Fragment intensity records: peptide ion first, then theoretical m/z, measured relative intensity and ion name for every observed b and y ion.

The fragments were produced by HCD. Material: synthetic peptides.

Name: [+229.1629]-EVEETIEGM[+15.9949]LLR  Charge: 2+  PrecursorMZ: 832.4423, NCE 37
175.1190 = 84.6% (y1+)
288.2030 = 7.7% (y2+)
359.2128 = 100.0% (b1+)
401.2871 = 15.4% (y3+)
458.2812 = 38.5% (b2+)
587.3238 = 46.1% (b3+)
605.3439 = 7.7% (y5+)
716.3664 = 46.1% (b4+)
817.4141 = 69.2% (b5+)
930.4982 = 38.5% (b6+)
1059.5408 = 46.1% (b7+)
1116.5623 = 30.8% (b8+)

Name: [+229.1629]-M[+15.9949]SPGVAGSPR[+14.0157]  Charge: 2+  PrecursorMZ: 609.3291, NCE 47
189.1346 = 48.0% (y1+)
286.1874 = 37.0% (y2+)
373.2194 = 6.0% (y3+)
377.2056 = 10.0% (b1+)
377.7140 = 4.0% (y8++)
430.2408 = 11.0% (y4+)
464.2376 = 8.0% (b2+)
501.2780 = 16.0% (y5+)
600.3464 = 6.0% (y6+)
618.3119 = 14.0% (b4+)
657.3679 = 14.0% (y7+)
717.3802 = 7.0% (b5+)
754.4206 = 100.0% (y8+)
788.4174 = 3.0% (b6+)
841.4526 = 39.0% (y9+)

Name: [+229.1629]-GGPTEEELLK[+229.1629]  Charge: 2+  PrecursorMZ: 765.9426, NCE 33
287.1917 = 16.0% (b1+)
344.2131 = 15.0% (b2+)
376.2757 = 100.0% (y1+)
489.3598 = 22.0% (y2+)
542.3136 = 5.0% (b4+)
602.4438 = 13.0% (y3+)
671.3562 = 16.0% (b5+)
731.4865 = 10.0% (y4+)
800.3987 = 13.0% (b6+)
860.5291 = 10.0% (y5+)
929.4413 = 19.0% (b7+)
989.5717 = 2.0% (y6+)
1042.5254 = 12.0% (b8+)
1155.6095 = 12.0% (b9+)
1187.6721 = 5.0% (y8+)
1244.6936 = 3.0% (y9+)

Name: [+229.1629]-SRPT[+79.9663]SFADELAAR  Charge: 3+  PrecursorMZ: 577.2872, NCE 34
175.1190 = 100.0% (y1+)
237.1553 = 26.0% (b2++)
246.1561 = 10.0% (y2+)
285.6817 = 9.0% (b3++)
317.1932 = 20.0% (y3+)
376.1887 = 12.0% (b4++)
430.2773 = 41.0% (y4+)
493.2389 = 15.0% (b6++)
528.7575 = 12.0% (b7++)
559.3198 = 98.0% (y5+)
586.2709 = 43.0% (b8++)
650.7922 = 32.0% (b9++)
674.3468 = 43.0% (y6+)
707.3343 = 18.0% (b10++)
742.8528 = 14.0% (b11++)
745.3839 = 54.0% (y7+)
751.3701 = 5.0% (b4+)
892.4523 = 23.0% (y8+)
979.4843 = 42.0% (y9+)

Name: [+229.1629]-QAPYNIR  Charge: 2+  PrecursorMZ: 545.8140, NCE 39
175.1190 = 100.0% (y1+)
288.2030 = 8.0% (y2+)
358.2288 = 39.0% (b1+)
402.2459 = 3.0% (y3+)
429.2659 = 49.0% (b2+)
662.3621 = 21.0% (y5+)
689.3820 = 20.0% (b4+)
733.3992 = 23.0% (y6+)
803.4249 = 30.0% (b5+)

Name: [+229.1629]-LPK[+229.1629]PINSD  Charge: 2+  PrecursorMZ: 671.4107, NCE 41
221.0768 = 6.0% (y2+)
335.1198 = 9.0% (y3+)
343.2543 = 98.0% (b1+)
440.3070 = 5.0% (b2+)
447.8125 = 5.0% (b4++)
504.3545 = 15.0% (b5++)
545.2566 = 51.0% (y5+)
561.3760 = 18.0% (b6++)
604.8920 = 4.0% (b7++)
797.5649 = 5.0% (b3+)
902.5145 = 22.0% (y6+)
999.5672 = 100.0% (y7+)

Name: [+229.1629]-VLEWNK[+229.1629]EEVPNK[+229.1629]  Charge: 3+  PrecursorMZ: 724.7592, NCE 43
294.1894 = 2.0% (y3++)
329.2386 = 100.0% (b1+)
376.2757 = 48.0% (y1+)
442.3227 = 38.0% (b2+)
490.3187 = 17.0% (y2+)
571.3653 = 45.0% (b3+)
587.3714 = 88.0% (y3+)
614.8763 = 5.0% (b6++)
651.3951 = 2.0% (y7++)
679.3976 = 10.0% (b7++)
686.4398 = 10.0% (y4+)
708.4166 = 2.0% (y8++)
743.9189 = 13.0% (b8++)
757.4446 = 9.0% (b4+)
793.4531 = 2.0% (b9++)
801.4562 = 4.0% (y9++)
815.4824 = 3.0% (y5+)
871.4875 = 9.0% (b5+)
922.5195 = 1.0% (y11++)
944.5250 = 3.0% (y6+)